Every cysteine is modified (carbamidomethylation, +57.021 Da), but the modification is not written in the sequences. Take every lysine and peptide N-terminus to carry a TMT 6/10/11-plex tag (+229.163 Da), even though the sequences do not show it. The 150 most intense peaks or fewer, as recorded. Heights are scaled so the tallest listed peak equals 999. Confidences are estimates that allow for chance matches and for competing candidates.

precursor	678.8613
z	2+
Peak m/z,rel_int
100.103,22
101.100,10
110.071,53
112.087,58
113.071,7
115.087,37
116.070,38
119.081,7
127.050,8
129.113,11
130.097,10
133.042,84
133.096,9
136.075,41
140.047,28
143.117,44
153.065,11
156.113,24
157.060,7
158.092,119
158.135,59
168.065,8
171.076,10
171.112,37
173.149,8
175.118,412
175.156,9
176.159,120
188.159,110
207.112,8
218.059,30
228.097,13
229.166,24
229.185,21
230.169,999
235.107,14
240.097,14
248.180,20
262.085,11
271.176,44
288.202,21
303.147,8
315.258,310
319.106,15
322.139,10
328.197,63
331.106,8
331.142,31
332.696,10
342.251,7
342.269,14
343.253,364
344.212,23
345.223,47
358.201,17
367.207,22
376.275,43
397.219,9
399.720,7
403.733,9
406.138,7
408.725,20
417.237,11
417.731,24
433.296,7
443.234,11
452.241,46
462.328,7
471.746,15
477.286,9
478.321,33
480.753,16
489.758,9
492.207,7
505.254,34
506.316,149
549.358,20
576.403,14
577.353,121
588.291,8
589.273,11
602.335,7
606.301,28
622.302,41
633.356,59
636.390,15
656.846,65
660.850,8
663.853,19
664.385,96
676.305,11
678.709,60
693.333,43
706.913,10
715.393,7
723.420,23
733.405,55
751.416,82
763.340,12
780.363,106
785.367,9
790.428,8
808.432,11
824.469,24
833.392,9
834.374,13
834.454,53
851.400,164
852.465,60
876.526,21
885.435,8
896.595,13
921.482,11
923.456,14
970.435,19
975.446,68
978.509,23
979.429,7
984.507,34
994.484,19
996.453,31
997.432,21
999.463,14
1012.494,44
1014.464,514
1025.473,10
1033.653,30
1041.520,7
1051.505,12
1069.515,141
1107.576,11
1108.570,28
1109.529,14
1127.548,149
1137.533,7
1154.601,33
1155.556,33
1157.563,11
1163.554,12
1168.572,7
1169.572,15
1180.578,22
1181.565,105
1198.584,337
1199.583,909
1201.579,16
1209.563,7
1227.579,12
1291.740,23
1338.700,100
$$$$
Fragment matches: 175.118 -> y1 +R, 288.202 -> y2 +L, 345.223 -> y3 +G, 505.254 -> y4 +C, 606.301 -> y5 +T, 693.333 -> y6 +S, 780.363 -> y7 +S, 851.400 -> y8 +A, 1014.464 -> y9 +Y, 343.253 -> b1 +I, 506.316 -> b2 +Y, 577.353 -> b3 +A, 664.385 -> b4 +S, 751.416 -> b5 +S, 852.465 -> b6 +T, 1012.494 -> b7 +C, 1069.515 -> b8 +G, 158.092 -> y1-NH3, 271.176 -> y2-NH3, 328.197 -> y3-NH3, 588.291 -> y5-H2O, 589.273 -> y5-NH3, 676.305 -> y6-NH3, 763.340 -> y7-NH3, 833.392 -> y8-H2O, 834.374 -> y8-NH3, 996.453 -> y9-H2O, 997.432 -> y9-NH3, 733.405 -> b5-H2O, 834.454 -> b6-H2O, 994.484 -> b7-H2O, 1051.505 -> b8-H2O, 315.258 -> a1, 478.321 -> a2, 549.358 -> a3, 636.390 -> a4, 723.420 -> a5, 824.469 -> a6, 1041.520 -> a8, 143.117 -> int. GL-CO, 171.112 -> int. GL, 207.112 -> int. YA-CO, 218.059 -> int. CG, 235.107 -> int. YA, 262.085 -> int. TC, 319.106 -> int. TCG, 322.139 -> int. YAS, 331.142 -> int. CGL, 406.138 -> int. STCG, 112.087 -> Imm-R-NH3, 129.113 -> Imm-R, 133.042 -> Imm-C(cam), 136.075 -> Imm-Y, 230.169 -> tag ion
Assignment: IYASSTCGLR (confidence 99%)
Modified residues: only the fixed ones; Molecular formula: C55[13C]4H98N15[15N]O18S; Theoretical neutral mass: 1355.7070 Da; Mass error: +0.8 ppm; Intensity explained: 58%; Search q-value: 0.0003; Protein: Laminin subunit beta-1 (NEMVEDRAFT_v1g187372, A7S9X8); Location: 38-47; Protein's organism: Nematostella vectensis

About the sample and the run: Origin (species): Nematostella vectensis. Sample details: material: decellularized mesoglea (extracellular matrix). The digest was prepared with trypsin. The instrument used was Q Exactive.